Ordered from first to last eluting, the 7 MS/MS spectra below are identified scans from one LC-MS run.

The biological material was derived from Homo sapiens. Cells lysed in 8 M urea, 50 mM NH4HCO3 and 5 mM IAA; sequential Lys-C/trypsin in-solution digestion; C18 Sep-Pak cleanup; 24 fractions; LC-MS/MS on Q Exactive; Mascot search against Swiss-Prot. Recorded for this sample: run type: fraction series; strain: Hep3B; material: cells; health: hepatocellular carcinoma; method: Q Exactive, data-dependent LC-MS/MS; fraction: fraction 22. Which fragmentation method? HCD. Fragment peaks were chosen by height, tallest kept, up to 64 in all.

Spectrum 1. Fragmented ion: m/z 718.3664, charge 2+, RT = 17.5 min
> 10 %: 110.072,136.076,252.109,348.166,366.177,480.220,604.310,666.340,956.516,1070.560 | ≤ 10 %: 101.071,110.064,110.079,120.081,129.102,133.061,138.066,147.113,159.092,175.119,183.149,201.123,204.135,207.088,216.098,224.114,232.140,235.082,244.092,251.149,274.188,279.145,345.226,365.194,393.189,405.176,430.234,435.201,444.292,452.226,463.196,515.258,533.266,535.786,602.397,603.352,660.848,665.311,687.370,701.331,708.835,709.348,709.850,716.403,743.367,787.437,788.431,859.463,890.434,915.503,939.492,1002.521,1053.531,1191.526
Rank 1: DIHNPATNEVIGR (very high, 99%)
Mass error: -2.3 ppm | Explained intensity: 75% | Protein: Methylmalonate-semialdehyde/malonate-semialdehyde dehydrogenase [acylating], mitochondrial (ALDH6A1, Q02252)
Peak identities: 110.072 is imm. H, 175.119 is y1, 201.123 is a2, 216.098 is internal TN, 224.114 is internal HN-CO, 232.140 is y2, 244.092 is internal NE, 251.149 is internal IH, 252.109 is internal HN, 345.226 is y3, 348.166 is b3-H2O, 365.194 is internal IHN, 366.177 is b3, 430.234 is y8^2+, 444.292 is y4, 452.226 is a4, 463.196 is b4-NH3, 480.220 is b4, 535.786 is y10^2+, 604.310 is y11^2+, 660.848 is y12^2+, 709.850 is prec-NH3^2+, 788.431 is y7, 859.463 is y8, 939.492 is y9-NH3, 956.516 is y9, 1053.531 is y10-NH3, 1070.560 is y10

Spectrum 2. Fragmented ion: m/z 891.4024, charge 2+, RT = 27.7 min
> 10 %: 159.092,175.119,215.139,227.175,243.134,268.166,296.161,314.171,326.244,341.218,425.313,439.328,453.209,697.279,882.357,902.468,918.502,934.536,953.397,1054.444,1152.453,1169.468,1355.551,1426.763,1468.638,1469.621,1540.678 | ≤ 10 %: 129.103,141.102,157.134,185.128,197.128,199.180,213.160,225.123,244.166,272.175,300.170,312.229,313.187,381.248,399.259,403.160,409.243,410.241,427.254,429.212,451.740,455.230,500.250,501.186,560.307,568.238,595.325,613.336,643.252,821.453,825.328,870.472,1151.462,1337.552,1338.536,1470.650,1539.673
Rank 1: ELALWDTAGQEDYDR (very high, 99%)
Mass error: -0.1 ppm | Explained intensity: 67%
Peak identities: 157.134 is internal LA-CO, 159.092 is imm. W, 175.119 is y1, 185.128 is internal LA, 215.139 is a2, 225.123 is b2-H2O, 243.134 is b2, 272.175 is internal LW-CO, 296.161 is b3-H2O, 300.170 is internal LW, 314.171 is b3, 399.259 is a4, 403.160 is internal WDT, 409.243 is b4-H2O, 427.254 is b4, 453.209 is y3, 568.238 is y4, 595.325 is b5-H2O, 613.336 is b5, 697.279 is y5, 882.357 is y7, 953.397 is y8, 1054.444 is y9, 1151.462 is y10-H2O, 1152.453 is y10-NH3, 1169.468 is y10, 1355.551 is y11, 1468.638 is y12, 1539.673 is y13, 1540.678 is y13 isotope

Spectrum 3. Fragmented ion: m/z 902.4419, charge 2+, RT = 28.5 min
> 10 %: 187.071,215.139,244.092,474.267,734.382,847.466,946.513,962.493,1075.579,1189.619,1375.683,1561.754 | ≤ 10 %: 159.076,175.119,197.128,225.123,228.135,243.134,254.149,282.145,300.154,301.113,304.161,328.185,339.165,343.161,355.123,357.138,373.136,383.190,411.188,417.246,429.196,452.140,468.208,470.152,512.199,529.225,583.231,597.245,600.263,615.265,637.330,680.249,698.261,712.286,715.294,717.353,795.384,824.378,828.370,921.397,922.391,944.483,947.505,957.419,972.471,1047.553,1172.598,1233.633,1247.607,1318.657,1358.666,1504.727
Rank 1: EIGEGENLDLPYGLER (very high, 99%)
Mass error: +0.3 ppm | Explained intensity: 84% | Protein: Peptidyl-prolyl cis-trans isomerase FKBP4 (FKBP4, Q02790)
Peak identities: 159.076 is internal GE-CO, 175.119 is y1, 187.071 is internal GE, 215.139 is a2, 225.123 is b2-H2O, 228.135 is internal NL, 243.134 is b2, 244.092 is internal EN, 282.145 is b3-H2O, 300.154 is b3, 301.113 is internal GEN, 304.161 is y2, 343.161 is internal NLD, 373.136 is internal GEGE, 411.188 is b4-H2O, 417.246 is y3, 429.196 is b4, 468.208 is b5-H2O, 474.267 is y4, 597.245 is b6-H2O, 615.265 is b6, 637.330 is y5, 717.353 is y6-NH3, 734.382 is y6, 824.378 is b8-H2O, 847.466 is y7, 944.483 is y8-H2O, 957.419 is b9, 962.493 is y8, 1075.579 is y9, 1172.598 is y10-NH3, 1189.619 is y10, 1318.657 is y11, 1358.666 is y12-NH3, 1375.683 is y12, 1504.727 is y13, 1561.754 is y14

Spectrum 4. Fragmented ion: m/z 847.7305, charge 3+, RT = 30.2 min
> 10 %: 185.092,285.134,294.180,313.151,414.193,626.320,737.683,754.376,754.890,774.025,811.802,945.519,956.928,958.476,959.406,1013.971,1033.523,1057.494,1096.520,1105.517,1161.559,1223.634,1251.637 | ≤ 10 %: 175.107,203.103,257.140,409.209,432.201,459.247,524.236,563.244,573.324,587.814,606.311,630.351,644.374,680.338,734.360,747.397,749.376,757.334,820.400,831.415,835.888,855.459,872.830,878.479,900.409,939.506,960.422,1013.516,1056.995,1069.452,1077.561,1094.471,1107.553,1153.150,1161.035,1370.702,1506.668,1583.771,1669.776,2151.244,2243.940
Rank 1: TTQPSINESESDPFEVVRDDFK with an M+1 precursor (high, 90%)
Explained intensity: 45% | Protein: Nucleolar protein 8 (NOL8, Q76FK4)
Peak identities: 175.107 is a2, 185.092 is b2-H2O, 203.103 is b2, 294.180 is y2, 313.151 is b3-H2O, 409.209 is y3, 524.236 is y4, 626.320 is y10^2+, 680.338 is y5, 878.479 is y7, 956.928 is y16^2+, 1056.995 is y18^2+, 1057.494 is b19-H2O^2+, 1096.520 is y19-H2O^2+, 1105.517 is y19^2+, 1161.035 is y20-NH3^2+, 1251.637 is y10, 1669.776 is y14

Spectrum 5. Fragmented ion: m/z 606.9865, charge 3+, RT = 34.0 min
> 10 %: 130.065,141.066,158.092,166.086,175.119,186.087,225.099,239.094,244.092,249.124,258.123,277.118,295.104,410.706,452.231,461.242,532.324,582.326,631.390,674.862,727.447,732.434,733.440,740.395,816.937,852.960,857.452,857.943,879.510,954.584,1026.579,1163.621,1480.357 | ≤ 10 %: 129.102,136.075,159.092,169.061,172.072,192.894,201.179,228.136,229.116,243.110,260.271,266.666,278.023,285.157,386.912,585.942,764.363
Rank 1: NAGNIANHFFTVPFLR with an M+1 precursor (high, 90%)
Explained intensity: 62% | Protein: UDP-N-acetylhexosamine pyrophosphorylase (UAP1, Q16222)
Peak identities: 158.092 is a2, 169.061 is b2-NH3, 172.072 is internal GN, 175.119 is y1, 186.087 is b2, 225.099 is b3-H2O, 228.136 is internal NI, 243.110 is b3, 249.124 is internal FT, 266.666 is y4^2+, 285.157 is internal GNI, 452.231 is b5-H2O, 532.324 is y4, 582.326 is y9^2+, 631.390 is y5, 674.862 is y11^2+, 732.434 is y6, 733.440 is y6 isotope, 816.937 is y14^2+, 879.510 is y7, 1026.579 is y8

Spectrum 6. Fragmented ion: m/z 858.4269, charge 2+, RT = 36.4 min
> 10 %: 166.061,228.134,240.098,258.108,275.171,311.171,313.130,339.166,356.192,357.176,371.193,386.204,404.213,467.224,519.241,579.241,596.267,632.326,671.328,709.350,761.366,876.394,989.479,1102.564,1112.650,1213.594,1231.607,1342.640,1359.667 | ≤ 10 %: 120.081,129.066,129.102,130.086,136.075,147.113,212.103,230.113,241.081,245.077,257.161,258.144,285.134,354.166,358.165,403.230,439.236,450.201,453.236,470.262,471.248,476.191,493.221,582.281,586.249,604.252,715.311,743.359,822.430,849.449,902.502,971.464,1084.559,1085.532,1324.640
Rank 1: Q(+0.98)QVQELLDELDEQK (high, 90%)
Mass error: +7.6 ppm | Explained intensity: 85% | Protein: Epidermal growth factor receptor substrate 15 (EPS15, P42566)
Peak identities: 129.102 is y1-H2O, 130.086 is y1-NH3, 147.113 is y1, 228.134 is internal QV, 230.113 is a2, 240.098 is b2-H2O, 241.081 is b2-NH3, 245.077 is internal DE, 257.161 is y2-H2O, 258.108 is b2, 258.144 is y2-NH3, 275.171 is y2, 339.166 is b3-H2O, 356.192 is internal QVQ, 357.176 is b3, 371.193 is internal QEL, 386.204 is y3-H2O, 404.213 is y3, 467.224 is b4-H2O, 470.262 is internal VQEL, 471.248 is internal ELLD, 519.241 is y4, 596.267 is b5-H2O, 632.326 is y5, 671.328 is y11-H2O^2+, 709.350 is b6-H2O, 743.359 is y6-H2O, 761.366 is y6, 822.430 is b7-H2O, 876.394 is y7, 971.464 is y8-H2O, 989.479 is y8, 1084.559 is y9-H2O, 1085.532 is y9-NH3, 1102.564 is y9, 1213.594 is y10-H2O, 1231.607 is y10, 1342.640 is y11-NH3, 1359.667 is y11

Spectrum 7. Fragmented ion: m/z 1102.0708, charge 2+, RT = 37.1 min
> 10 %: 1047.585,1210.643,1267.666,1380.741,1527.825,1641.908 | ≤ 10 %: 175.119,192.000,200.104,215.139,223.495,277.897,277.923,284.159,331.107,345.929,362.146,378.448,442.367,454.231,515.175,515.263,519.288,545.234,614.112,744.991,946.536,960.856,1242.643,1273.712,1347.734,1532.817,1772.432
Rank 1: LTSC(+57.02)TIFLGYTSNLISSGIR (high, 90%)
Mass error: -3.8 ppm | Explained intensity: 69% | Protein: Deoxyhypusine synthase (DHPS, P49366)
Peak identities: 175.119 is y1, 215.139 is b2, 284.159 is b3-H2O, 519.288 is y5, 545.234 is b5-H2O, 946.536 is y9, 1047.585 is y10, 1210.643 is y11, 1267.666 is y12, 1380.741 is y13, 1527.825 is y14